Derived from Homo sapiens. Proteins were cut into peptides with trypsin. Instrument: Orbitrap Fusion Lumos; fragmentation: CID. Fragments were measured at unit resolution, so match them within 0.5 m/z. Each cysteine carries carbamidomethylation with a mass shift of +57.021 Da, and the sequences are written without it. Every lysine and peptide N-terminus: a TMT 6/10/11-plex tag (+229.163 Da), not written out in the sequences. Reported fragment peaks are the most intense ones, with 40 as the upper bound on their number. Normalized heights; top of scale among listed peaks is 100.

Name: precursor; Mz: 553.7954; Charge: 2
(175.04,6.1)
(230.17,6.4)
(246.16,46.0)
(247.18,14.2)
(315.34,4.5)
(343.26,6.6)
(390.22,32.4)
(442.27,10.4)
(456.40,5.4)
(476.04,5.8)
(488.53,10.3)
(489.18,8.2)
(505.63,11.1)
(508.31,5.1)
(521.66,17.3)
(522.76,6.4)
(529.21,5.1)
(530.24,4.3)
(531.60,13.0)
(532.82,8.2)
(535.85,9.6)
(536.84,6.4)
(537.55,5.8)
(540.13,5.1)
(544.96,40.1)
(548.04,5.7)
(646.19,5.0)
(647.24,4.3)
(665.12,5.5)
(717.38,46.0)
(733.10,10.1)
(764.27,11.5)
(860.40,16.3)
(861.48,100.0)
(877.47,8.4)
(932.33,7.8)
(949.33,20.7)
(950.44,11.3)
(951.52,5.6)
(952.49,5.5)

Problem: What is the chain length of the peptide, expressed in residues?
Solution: 7 residues long.

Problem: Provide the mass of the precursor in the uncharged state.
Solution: The m/z less the proton mass (1.00728), all multiplied by 2, is 1105.576 Da.

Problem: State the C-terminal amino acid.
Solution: Arginine (R).

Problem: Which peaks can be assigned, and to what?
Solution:
| m/z | ion |
|---|---|
| 175.04 | y1 |
| 390.22 | y3 |
| 665.12 | y5 |
| 764.27 | y6 |
| 343.26 | b1 |
| 442.27 | b2 |
| 717.38 | b4 |
| 932.33 | b6 |
| 315.34 | a1 |
| 544.96 | p-18^2+ |

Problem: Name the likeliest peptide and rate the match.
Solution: LVCDNTR
Est. probability: 98%

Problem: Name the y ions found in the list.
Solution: y1, y3, y5 and y6.

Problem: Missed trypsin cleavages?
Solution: There are none.